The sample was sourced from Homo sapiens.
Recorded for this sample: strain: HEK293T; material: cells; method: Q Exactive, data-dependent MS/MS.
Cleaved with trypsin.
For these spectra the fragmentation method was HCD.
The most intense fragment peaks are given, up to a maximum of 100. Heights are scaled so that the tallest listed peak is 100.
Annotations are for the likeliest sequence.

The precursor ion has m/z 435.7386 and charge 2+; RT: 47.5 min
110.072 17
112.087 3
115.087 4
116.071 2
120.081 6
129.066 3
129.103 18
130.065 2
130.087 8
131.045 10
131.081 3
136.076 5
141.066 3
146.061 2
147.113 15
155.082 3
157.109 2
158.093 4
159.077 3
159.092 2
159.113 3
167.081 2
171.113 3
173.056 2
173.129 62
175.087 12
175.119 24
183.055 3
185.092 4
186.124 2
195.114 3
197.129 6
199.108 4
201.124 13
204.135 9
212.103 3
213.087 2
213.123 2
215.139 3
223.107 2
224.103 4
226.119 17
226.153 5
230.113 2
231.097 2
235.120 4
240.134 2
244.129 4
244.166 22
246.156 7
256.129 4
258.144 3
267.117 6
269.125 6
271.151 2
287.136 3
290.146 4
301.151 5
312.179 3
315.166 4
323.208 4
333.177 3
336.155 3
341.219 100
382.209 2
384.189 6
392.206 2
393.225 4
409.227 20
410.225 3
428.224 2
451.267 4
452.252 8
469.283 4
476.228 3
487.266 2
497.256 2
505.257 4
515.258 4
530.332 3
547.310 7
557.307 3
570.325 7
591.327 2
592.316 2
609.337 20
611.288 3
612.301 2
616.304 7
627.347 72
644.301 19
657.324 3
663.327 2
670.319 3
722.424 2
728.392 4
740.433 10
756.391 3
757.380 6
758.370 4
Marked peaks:
* 147.113 = y1 +K
* 244.166 = y2 +P
* 341.219 = y3 +P
* 570.325 = y5 +TQ
* 627.347 = y6 +G
* 740.433 = y7 +L
* 131.045 = b1 +[Carbamyl]-S
* 244.129 = b2 +L
* 301.151 = b3 +G
* 129.103 = y1-H2O
* 130.087 = y1-NH3
* 226.153 = y2-H2O
* 323.208 = y3-H2O
* 451.267 = y4-H2O
* 452.252 = y4-NH3
* 609.337 = y6-H2O
* 722.424 = y7-H2O
* 226.119 = b2-H2O
* 384.189 = b4-H2O
* 131.081 = internal GT-CO
* 141.066 = internal GT-H2O
* 159.077 = internal GT
* 171.113 = internal LG
* 195.114 = internal PP
* 212.103 = internal TQ-H2O
* 230.113 = internal TQ
* 269.125 = internal GTQ-H2O
* 287.136 = internal GTQ
Assignment: [Carbamyl]-SLGTQPPK
Reliability: firm, 99%
PTMs: carbamylation on the N-terminus
Elemental formula: C37H63N11O13
Explained intensity: 49%
From protein: Nucleolar and coiled-body phosphoprotein 1 (NOLC1, Q14978)
Precursor neutral mass: 869.463 Da